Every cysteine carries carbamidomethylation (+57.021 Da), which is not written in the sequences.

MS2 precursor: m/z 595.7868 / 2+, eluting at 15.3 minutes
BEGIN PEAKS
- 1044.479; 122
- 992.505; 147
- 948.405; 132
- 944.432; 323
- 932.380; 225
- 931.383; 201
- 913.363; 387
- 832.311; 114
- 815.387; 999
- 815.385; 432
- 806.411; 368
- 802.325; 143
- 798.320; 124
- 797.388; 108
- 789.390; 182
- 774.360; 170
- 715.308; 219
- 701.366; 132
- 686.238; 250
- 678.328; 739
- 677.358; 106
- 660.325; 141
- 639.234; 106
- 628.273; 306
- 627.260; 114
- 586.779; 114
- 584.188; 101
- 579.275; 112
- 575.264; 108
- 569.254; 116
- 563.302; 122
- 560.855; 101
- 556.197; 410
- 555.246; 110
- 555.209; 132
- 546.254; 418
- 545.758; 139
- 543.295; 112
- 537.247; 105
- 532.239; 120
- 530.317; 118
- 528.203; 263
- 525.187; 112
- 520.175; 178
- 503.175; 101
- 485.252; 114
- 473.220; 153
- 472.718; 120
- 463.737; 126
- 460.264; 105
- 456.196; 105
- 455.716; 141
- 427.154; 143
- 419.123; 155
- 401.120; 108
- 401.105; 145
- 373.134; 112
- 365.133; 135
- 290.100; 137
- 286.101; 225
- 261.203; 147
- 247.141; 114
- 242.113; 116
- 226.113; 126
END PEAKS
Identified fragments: 563.302 y(5), 678.328 y(6) +D, 815.387 y(7) +H, 944.432 y(8) +E, 472.718 y(8)^2, 546.254 y(9)^2 +F, 247.141 b(2) +VF, 628.273 b(5) +EHD, 715.308 b(6) +S, 802.325 b(7) +S, 931.383 b(8) +E, 660.325 y(6)-H2O, 797.388 y(7)-H2O, 537.247 y(9)-H2O^2, 913.363 b(8)-H2O, 586.779 p-H2O^2, 290.100 internal-DSS, 427.154 internal-HDSS, 932.380 b(8)+i
Ranking: {"VFEHDSSELK": "99%"}
Formula: C52H79N13O19
Theoretical neutral mass: 1189.5615 Da
Precursor error: -2.1 ppm
Backbone bonds with an ion: 8 of 9
Neutral mass: 1189.559 Da
Order not shown by the fragments: L9-K10

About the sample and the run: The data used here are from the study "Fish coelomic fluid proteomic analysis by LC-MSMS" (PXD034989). Enzymatic digestion was performed using trypsin. The peptides were measured on timsTOF Pro.